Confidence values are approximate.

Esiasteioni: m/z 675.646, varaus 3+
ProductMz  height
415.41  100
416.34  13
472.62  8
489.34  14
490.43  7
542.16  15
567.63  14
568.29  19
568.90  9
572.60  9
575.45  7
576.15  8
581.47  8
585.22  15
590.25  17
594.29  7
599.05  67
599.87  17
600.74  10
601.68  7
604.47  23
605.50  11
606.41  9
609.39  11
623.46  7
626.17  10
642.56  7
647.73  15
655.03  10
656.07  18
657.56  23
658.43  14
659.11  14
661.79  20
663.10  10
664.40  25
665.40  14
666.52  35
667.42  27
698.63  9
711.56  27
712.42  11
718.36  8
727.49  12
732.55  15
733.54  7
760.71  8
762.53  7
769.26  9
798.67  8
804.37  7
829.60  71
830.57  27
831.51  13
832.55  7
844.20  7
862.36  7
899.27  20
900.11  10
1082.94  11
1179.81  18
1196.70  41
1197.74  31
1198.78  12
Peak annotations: [(489.34, "y4"), (604.47, "y5"), (732.55, "y7"), (829.60, "y8"), (415.41, "y8^2"), (472.62, "y9^2"), (655.03, "y12^2"), (698.63, "y13^2"), (762.53, "y14^2"), (899.27, "y16^2"), (542.16, "b9^2"), (1196.70, "b10"), (599.05, "b10^2"), (647.73, "b11^2"), (711.56, "b13^2"), (769.26, "b14^2"), (862.36, "b15^2"), (657.56, "y6-H2O"), (605.50, "y5 M+1"), (733.54, "y7 M+1"), (830.57, "y8 M+1"), (1197.74, "b10 M+1")]
Sequence: LDSWQSHDLNPGADWAGR (0.99)
PTMs: none | Elemental formula: C88H125N27O29 | Backbone bonds with an ion: 10 of 17 | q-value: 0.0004 | Measured neutral mass: 2023.916 Da | Residues the ladder does not order: L1-D2, S3-W4, H7-L9, G12-A13, A16-R18

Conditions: The origin of the sample is Selaginella moellendorffii. The sample: run type: fraction series; material: green tissue; extract: native protein extract, size exclusion chromatography; fraction: SEC fraction 33. The protease here was trypsin. Analysis was carried out on Orbitrap Fusion Lumos. Expect fragment mass errors of up to 0.5 m/z.